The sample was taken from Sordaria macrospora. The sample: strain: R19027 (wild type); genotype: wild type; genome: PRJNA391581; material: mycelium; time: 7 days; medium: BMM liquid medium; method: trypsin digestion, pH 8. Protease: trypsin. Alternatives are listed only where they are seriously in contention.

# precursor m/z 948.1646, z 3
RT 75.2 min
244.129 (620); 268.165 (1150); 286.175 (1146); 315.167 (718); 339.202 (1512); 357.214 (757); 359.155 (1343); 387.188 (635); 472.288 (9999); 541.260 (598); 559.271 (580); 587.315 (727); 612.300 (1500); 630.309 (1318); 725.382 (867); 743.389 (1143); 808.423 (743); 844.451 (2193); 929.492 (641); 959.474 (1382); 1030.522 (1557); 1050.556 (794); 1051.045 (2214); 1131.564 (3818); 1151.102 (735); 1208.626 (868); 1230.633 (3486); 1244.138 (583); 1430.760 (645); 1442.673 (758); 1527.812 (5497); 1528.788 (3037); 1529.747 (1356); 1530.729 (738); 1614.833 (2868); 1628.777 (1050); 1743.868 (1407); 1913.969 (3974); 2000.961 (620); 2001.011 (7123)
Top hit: AITAADSLVSGLESPSIVTADKEDPLSR
Match probability: 0.99
Other contenders: none close
Calculated monoisotopic mass: 2841.4607 Da | Bonds covered: 17 of 27 | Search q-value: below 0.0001 | Protein's organism: Sordaria macrospora | Measured neutral mass: 2841.472 Da
Fragment ions: 472.288 y4, 587.315 y5, 844.451 y7, 959.474 y8, 1030.522 y9, 1131.564 y10, 1230.633 y11, 1430.760 y13, 1527.812 y14, 1614.833 y15, 1743.868 y16, 1913.969 y18, 2001.011 y19, 1050.556 y20++, 286.175 b3, 357.214 b4, 630.309 b7, 743.389 b8, 929.492 b10, 268.165 b3-H2O, 339.202 b4-H2O, 612.300 b7-H2O, 725.382 b8-H2O, 244.129 DK internal, 315.167 ADK internal, 359.155 TAAD internal, 387.188 ADSL internal